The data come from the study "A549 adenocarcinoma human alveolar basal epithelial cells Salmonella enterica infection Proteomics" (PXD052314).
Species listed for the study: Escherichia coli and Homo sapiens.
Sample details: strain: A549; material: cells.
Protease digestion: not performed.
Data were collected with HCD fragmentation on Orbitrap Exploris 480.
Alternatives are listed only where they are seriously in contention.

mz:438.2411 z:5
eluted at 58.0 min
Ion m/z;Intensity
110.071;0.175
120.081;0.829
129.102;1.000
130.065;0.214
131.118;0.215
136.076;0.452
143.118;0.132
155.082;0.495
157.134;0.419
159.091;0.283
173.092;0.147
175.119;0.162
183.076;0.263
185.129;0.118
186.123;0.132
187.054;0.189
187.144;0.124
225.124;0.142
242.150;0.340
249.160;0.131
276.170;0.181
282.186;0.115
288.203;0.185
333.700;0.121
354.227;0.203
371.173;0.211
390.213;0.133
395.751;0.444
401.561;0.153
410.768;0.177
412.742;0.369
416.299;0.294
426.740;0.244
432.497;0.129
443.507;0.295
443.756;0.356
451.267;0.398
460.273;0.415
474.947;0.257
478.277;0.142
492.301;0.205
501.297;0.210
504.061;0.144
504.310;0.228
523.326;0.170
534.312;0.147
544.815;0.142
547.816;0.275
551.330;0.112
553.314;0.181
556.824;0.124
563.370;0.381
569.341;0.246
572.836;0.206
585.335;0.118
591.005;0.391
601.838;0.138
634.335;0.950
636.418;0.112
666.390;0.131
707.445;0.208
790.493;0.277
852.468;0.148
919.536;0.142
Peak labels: 175.119: y1 +R, 288.203: y2 +L, 416.299: y3 +K, 563.370: y4 +F, 282.186: y4 2+, 790.493: y7 +GGL, 395.751: y7 2+, 919.536: y8 +E, 460.273: y8 2+, 553.314: y9 2+ +W, 601.838: y10 2+ +P, 401.561: y10 3+, 591.005: y16 3+, 451.267: y8-H2O 2+, 569.341: internal PGKKGT, 120.081: Imm-F, 159.091: Imm-W
Rank 1: ECAIPGKKGTPWEGGLFKLR 90%
Mods: none; Formula: C100H159N27O26S; Monoisotopic mass: 2186.1670 Da; Error: +1.0 ppm; Protein match: SUMO-conjugating enzyme UBC9 (UBE2I, P63279); Position in protein: 42-61; Taxon: Homo sapiens; Measured neutral mass: 2186.169 Da